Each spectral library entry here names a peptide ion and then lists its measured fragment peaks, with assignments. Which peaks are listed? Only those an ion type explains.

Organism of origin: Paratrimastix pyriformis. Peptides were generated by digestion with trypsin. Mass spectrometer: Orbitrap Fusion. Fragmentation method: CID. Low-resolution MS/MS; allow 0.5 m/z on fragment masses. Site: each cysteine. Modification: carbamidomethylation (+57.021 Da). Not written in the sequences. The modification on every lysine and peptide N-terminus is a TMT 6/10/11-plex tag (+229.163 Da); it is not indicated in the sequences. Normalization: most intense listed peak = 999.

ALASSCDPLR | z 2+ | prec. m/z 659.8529
301.3 [49] <b1>
367.4 [36] <y3-H2O>
385.2 [674] <y3>
386.1 [71] <y3+i>
414.3 [52] <b2>
485.3 [47] <b3>
572.3 [32] <b4>
650.9 [62] <p-H2O^2>
834.6 [49] <y7>
905.4 [46] <y8>
934.6 [999] <b7>
1018.6 [55] <y9>
1144.6 [24] <b9>
Est. probability: 0.99

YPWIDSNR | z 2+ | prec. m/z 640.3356
358.2 [21] <y3-H2O>
359.2 [71] <y3-NH3>
365.3 [181] <a1>
376.3 [684] <y3>
377.1 [35] <y3+i>
393.3 [472] <b1>
394.3 [12] <b1+i>
491.4 [36] <y4>
604.2 [27] <y5>
631.7 [286] <p-H2O^2>
676.4 [83] <b3>
761.4 [23] <a4>
789.4 [113] <b4>
887.5 [999] <y7>
904.6 [950] <b5>
991.5 [35] <b6>
1105.6 [58] <b7>
1106.7 [11] <b7+i>
Est. probability: 0.99

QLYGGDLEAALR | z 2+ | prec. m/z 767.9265
288.2 [24] <y2>
330.3 [130] <a1>
358.2 [417] <b1>
413.3 [26] <y4-NH3>
430.3 [324] <y4>
443.4 [67] <a2>
471.3 [344] <b2>
559.3 [29] <y5>
606.3 [64] <a3>
634.3 [290] <b3>
635.3 [27] <b3+i>
672.4 [909] <y6>
691.3 [97] <b4>
748.4 [68] <b5>
758.8 [165] <p-H2O^2>
787.3 [42] <y7>
844.4 [60] <y8>
863.5 [999] <b6>
901.5 [317] <y9>
958.4 [29] <b7-H2O>
976.6 [102] <b7>
1064.7 [567] <y10>
1077.7 [26] <a8>
1105.7 [401] <b8>
1176.7 [114] <b9>
1177.9 [546] <y11>
1247.8 [175] <b10>
1360.9 [152] <b11>
Est. probability: 0.99

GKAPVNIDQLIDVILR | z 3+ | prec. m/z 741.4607
358.4 [73] <b3^2>
406.8 [38] <b4^2>
456.6 [151] <b5^2>
500.3 [444] <y4>
501.4 [128] <y4+i>
513.6 [566] <b6^2>
543.3 [34] <y9^2>
570.0 [109] <b7^2>
615.3 [83] <y5>
627.6 [999] <b8^2>
691.6 [505] <b9^2>
715.4 [60] <b3>
748.2 [163] <b10^2>
804.7 [77] <b11^2>
841.6 [64] <y7>
853.1 [37] <b12-H2O^2>
862.2 [933] <b12^2>
883.6 [36] <a5>
911.9 [255] <b13^2>
952.6 [91] <y8-NH3>
953.7 [38] <y8-NH3+i>
968.4 [90] <b14^2 or y15^2>
969.6 [185] <y8>
1025.7 [70] <b6>
1026.5 [35] <b6+i>
1084.6 [115] <y9>
1085.6 [66] <y9+i>
1311.9 [57] <y11>
1312.9 [45] <y11+i>
Est. probability: 0.99